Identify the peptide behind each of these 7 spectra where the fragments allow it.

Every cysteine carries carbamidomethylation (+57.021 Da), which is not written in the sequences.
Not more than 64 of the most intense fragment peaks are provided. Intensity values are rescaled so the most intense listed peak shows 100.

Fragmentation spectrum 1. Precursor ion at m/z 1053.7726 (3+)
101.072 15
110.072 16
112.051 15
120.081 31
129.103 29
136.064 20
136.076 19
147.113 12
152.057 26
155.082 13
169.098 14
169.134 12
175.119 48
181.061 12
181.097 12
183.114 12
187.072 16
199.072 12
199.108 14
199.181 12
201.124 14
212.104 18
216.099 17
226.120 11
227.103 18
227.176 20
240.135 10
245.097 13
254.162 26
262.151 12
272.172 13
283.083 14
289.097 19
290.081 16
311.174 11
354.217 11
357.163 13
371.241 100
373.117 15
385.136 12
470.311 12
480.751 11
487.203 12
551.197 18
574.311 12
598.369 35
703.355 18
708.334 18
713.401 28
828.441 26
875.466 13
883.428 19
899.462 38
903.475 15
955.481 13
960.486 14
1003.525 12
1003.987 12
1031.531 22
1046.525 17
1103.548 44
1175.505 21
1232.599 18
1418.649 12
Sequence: none found

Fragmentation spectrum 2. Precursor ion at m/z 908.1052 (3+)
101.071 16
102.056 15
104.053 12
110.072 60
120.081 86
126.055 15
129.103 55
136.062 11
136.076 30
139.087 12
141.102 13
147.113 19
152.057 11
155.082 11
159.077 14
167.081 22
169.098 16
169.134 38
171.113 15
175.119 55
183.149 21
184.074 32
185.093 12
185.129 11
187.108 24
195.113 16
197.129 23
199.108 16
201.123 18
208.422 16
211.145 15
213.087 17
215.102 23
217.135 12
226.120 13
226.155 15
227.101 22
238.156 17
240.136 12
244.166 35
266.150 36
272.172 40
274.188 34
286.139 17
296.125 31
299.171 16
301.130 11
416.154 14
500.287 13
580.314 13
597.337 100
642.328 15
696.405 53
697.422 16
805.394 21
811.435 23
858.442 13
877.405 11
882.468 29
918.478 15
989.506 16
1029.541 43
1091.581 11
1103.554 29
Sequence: LLYHDYLANPES(ph)PVFADVPPEVR at M+1 - 99%
Modifications: phosphorylation on S12
Monoisotopic mass: 2720.2887 Da
Explained intensity: 58%
Backbone bonds with an ion: 13 of 22
Peak assignments:
y5 597.337
immonium F 120.081
immonium H 110.072
y1 175.119
y6 696.405
y9 1029.541
int PV-CO 169.134
y2 274.188
immonium Y 136.076
y8 882.468
b9 1103.554
int DV-CO 187.108
int DV 215.102
y7 811.435
int PV 197.129
int PE 227.101
b6 805.394
int ADV 286.139
y5++ 299.171
b8 989.506
int PE-CO 199.108
int PP 195.113
immonium E 102.056
b7 918.478
b5 642.328
int YHD 416.154
y4 500.287
y5-NH3 580.314
int LA 185.129
int YH 301.130

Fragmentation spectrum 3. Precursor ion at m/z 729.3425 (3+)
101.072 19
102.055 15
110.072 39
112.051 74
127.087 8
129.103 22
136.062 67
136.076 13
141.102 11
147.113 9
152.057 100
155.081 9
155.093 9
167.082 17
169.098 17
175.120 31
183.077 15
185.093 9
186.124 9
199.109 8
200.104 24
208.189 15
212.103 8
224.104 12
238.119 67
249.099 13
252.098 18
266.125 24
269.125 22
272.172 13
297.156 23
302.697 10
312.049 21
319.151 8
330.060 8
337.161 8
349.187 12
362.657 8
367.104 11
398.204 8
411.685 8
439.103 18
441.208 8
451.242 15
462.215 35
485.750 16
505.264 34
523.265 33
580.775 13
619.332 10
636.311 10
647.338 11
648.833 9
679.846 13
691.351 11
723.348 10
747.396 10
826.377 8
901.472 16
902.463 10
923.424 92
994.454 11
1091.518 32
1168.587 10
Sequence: HQASVPAQTPTS(ph)PGQAMNRK - 85% / HQASVPAQT(ph)PTSPGQAMNRK - 10%
Positional isomers that this scan does not fully resolve.
Modifications: phosphorylation on S12
Monoisotopic mass: 2185.0100 Da
Explained intensity: 25%
Backbone bonds with an ion: 8 of 19
Peak assignments, taking the likeliest candidate:
immonium H 110.072
b5 523.265
b2 266.125
int PAQ 297.156
y1-H2O 129.103
immonium Q 101.072
y9-H3PO4++ 485.750
y8 901.472
y8++ 451.242
b2-NH3 249.099
b7 691.351
y8 13C 902.463
y11-H3PO4 1168.587
p-H2O+++ 723.348
y5 619.332
y6 747.396
y1 147.113
b3-H2O 319.151
int PAQT 398.204
b3 337.161

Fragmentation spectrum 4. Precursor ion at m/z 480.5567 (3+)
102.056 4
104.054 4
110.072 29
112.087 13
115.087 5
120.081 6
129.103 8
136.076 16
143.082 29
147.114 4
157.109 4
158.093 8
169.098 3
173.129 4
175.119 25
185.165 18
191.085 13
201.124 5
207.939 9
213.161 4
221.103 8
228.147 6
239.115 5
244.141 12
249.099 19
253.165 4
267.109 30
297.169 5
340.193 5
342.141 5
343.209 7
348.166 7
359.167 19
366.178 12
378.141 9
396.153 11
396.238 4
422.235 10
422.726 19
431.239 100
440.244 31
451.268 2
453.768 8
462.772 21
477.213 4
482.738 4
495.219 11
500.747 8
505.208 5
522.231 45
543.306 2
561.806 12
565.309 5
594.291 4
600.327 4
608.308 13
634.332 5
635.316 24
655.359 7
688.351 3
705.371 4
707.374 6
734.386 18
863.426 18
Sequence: IVEHEVIYDS(ph)R - 99%
Modifications: phosphorylation on S10
Monoisotopic mass: 1438.6494 Da
Explained intensity: 43%
Backbone bonds with an ion: 4 of 10
Peak assignments:
y4-H3PO4 522.231
immonium H 110.072
y1 175.119
y5-H3PO4 635.316
y3-H3PO4 359.167
a2 185.165
y7-H3PO4 863.426
y6-H3PO4 734.386
immonium Y 136.076
b5 608.308
immonium R-NH3 112.087
y2-H3PO4 244.141
int VEH 366.178
int VEHE 495.219
int EHE 396.153
int EHE-H2O 378.141
y8-H3PO4++ 500.747
y1-NH3 158.093
int VEH-H2O 348.166
b6 707.374
y1-H2O 157.109
immonium E 102.056
b2 213.161

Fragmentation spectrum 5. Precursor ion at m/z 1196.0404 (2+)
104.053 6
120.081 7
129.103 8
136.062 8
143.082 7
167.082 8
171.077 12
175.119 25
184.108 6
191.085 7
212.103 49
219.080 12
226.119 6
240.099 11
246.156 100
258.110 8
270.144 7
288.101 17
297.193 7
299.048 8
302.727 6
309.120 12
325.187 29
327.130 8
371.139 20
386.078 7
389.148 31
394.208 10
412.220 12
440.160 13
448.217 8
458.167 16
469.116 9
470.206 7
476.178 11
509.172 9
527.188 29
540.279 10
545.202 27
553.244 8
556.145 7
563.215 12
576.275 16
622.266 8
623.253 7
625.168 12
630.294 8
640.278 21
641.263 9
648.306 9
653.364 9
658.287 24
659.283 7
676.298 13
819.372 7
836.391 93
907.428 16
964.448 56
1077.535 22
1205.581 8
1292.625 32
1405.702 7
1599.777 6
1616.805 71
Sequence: no confident match

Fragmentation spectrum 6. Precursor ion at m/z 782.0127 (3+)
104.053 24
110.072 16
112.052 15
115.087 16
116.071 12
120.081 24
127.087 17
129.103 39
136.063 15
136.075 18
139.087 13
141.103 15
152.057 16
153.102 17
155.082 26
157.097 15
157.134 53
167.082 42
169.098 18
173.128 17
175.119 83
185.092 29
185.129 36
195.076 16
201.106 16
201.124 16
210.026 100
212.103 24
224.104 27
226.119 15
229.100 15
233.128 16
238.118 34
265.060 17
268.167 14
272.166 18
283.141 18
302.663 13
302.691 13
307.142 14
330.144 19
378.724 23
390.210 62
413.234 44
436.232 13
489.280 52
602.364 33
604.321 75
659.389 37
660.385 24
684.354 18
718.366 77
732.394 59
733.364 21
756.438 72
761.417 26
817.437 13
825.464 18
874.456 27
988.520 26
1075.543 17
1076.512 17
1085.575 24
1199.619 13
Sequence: unidentified

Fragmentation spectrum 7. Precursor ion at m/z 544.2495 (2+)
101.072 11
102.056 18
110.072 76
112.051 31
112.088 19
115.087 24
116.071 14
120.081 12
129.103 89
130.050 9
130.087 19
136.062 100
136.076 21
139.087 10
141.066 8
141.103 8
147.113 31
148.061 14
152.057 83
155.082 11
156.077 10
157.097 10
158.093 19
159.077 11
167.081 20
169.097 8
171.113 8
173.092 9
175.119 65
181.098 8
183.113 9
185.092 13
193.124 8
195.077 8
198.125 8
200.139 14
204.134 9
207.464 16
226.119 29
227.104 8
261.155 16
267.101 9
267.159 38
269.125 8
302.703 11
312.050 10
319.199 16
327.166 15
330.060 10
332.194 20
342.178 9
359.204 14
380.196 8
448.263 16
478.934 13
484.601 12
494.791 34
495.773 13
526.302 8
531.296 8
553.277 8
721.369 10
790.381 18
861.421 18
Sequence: KAS(ph)NTFPSR - 90% / KASNT(ph)FPSR - 5%
Positional isomers that this scan does not fully resolve.
Modifications: phosphorylation on S3
Monoisotopic mass: 1086.4859 Da
Explained intensity: 17%
Backbone bonds with an ion: 4 of 8
Peak assignments, taking the likeliest candidate:
y1 175.119
immonium R-NH3 112.088
y1-NH3 158.093
y7-H3PO4 790.381
y8-H3PO4 861.421
b2 200.139
y3 359.204
immonium F 120.081
y6 721.369
b2-NH3 183.113
y3-NH3 342.178

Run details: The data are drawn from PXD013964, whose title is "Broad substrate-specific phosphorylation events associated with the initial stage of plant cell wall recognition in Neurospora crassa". The sample derives from Neurospora crassa. For these measurements the instrument was Q Exactive.